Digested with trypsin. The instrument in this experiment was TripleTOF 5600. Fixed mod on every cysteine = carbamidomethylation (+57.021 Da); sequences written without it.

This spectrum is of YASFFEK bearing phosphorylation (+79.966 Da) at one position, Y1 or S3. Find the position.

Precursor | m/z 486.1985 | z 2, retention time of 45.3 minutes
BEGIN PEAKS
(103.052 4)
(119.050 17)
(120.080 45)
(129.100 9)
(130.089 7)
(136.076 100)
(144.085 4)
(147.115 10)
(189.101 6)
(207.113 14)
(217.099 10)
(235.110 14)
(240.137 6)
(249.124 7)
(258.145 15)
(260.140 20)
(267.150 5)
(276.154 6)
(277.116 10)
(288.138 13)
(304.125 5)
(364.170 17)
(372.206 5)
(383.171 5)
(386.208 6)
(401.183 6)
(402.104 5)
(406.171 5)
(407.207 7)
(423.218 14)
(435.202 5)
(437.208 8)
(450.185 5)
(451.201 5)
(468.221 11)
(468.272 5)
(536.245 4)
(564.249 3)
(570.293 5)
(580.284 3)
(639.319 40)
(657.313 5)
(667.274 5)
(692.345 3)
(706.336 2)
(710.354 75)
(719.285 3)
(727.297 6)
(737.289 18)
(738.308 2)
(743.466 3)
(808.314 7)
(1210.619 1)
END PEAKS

The modified site is S3, giving YAS[Phospho]FFEK. Checked against b2 at 235.110, y5 at 737.289 and y6 at 808.314: S3 fits, no fit for Y1.

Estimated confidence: 99%
Peak assignments: y1 +K 147.115, y2 +E 276.154, y3 +F 423.218, y4 +F 570.293, y5 +S[Phospho] 737.289, y6 +A 808.314, b2 +YA 235.110, b3 +S[Phospho] 402.104, y1-H2O 129.100, y2-H2O 258.145, y5-H3PO4 639.319, y5-H2O 719.285, y6-H3PO4 710.354, b2-H2O 217.099, b3-H3PO4 304.125, b4-H3PO4 451.201, b6-H3PO4 727.297, a2 207.113, prec-H3PO4++ 437.208, int. FE-CO 249.124, int. FE 277.116, imm(F) 120.080, imm(Y) 136.076